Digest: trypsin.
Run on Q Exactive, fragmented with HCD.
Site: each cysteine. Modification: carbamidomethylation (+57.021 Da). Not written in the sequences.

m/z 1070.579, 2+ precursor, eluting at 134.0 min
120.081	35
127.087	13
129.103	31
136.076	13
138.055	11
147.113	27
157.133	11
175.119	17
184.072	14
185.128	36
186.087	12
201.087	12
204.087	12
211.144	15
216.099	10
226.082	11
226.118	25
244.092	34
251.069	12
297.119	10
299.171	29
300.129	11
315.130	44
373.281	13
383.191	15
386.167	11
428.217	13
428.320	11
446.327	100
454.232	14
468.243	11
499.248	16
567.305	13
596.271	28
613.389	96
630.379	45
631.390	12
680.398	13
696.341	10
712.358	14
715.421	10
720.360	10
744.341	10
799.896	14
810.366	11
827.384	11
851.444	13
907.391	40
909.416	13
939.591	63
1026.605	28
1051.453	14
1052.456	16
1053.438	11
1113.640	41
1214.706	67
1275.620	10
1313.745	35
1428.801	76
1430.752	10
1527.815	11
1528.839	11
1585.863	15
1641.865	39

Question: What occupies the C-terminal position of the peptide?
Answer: Residue: lysine (K).

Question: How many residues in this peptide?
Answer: Number of residues: 21.

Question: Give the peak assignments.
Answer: 1428.801 [y13]; 1214.706 [y11]; 939.591 [y8]; 630.379 [y5]; 315.130 [internal AEN]; 1113.640 [y10]; 185.128 [b2]; 1313.745 [y12]; 129.103 [y1-H2O]; 596.271 [b7-NH3]; 1026.605 [y9]; 147.113 [y1]; 499.248 [b5]; 712.358 [b8]; 680.398 [internal PLVQEL]; 428.217 [b4]; 909.416 [b10-NH3]; 373.281 [y3]; 186.087 [internal AGG]; 827.384 [b9]; 386.167 [internal AENA]; 810.366 [b9-NH3]; 157.133 [a2]; 300.129 [internal NAGG]; 297.119 [internal AEN-H2O]

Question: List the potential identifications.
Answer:
  LAENAGGVDVTSSPLVQELLK - very strong

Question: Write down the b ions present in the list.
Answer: b2, b4, b5, b8 and b9.

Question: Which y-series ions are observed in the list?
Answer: y1, y3, y5, y8, y9, y10, y11, y12 and y13.